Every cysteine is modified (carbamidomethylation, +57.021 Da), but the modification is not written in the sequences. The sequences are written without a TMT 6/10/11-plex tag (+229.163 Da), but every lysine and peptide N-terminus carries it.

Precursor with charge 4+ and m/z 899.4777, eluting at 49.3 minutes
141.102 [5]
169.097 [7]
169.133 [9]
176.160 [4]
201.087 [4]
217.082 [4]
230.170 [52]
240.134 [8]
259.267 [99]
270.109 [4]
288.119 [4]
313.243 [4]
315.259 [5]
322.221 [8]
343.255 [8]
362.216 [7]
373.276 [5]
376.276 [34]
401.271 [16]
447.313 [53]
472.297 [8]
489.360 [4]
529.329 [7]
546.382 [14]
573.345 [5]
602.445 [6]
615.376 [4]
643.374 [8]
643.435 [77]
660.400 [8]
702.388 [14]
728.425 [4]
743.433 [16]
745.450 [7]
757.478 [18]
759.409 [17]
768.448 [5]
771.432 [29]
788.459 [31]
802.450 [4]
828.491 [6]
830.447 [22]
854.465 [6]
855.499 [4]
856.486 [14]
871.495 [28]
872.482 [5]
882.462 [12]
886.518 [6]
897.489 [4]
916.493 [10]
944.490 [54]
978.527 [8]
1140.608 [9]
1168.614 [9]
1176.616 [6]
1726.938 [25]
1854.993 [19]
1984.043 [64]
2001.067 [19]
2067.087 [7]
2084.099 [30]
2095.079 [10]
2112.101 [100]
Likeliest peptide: IETEGANPAEQKQEQPAASEAAENPVAK
Probability: 99%
Elemental formula: C145[13C]12H255N38[15N]3O54
Monoisotopic mass: 3593.8782 Da
Bond coverage: 18 of 27
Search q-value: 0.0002
Protein's organism: Bacillus subtilis
Neutral mass: 3593.882 Da
Order not fixed by the main ion series: P8-K12, P16-A17, A18-A22
Peak assignments: PA-28 internal (141.102), PA internal (169.097), AE internal (201.087), SE internal (217.082), intact tag (230.170), PAA internal (240.134), TEG-18 internal (270.109), TEG internal (288.119), a1 (315.259), y4(2+) (322.221), b1 (343.255), y1 (376.276), y2 (447.313), b2 (472.297), y3 (546.382), b3 (573.345), y4 (643.435), b4 (702.388), y5 (757.478), b5 (759.409), a6 (802.450), b6 (830.447), y6 (886.518), a7 (916.493), b7 (944.490), b17(2+) (1140.608), b12 (1726.938), b13 (1854.993), b14 (1984.043), a15 (2084.099), b15-17 (2095.079), b15 (2112.101)

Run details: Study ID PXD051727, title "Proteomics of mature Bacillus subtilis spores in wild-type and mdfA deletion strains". This sample is of Bacillus subtilis PY79 origin. Recorded for this sample: strain: PY79; material: mature spores; extract: high pH reversed-phase peptide fraction; fraction: 2. Digested with trypsin. The data come from Orbitrap Fusion.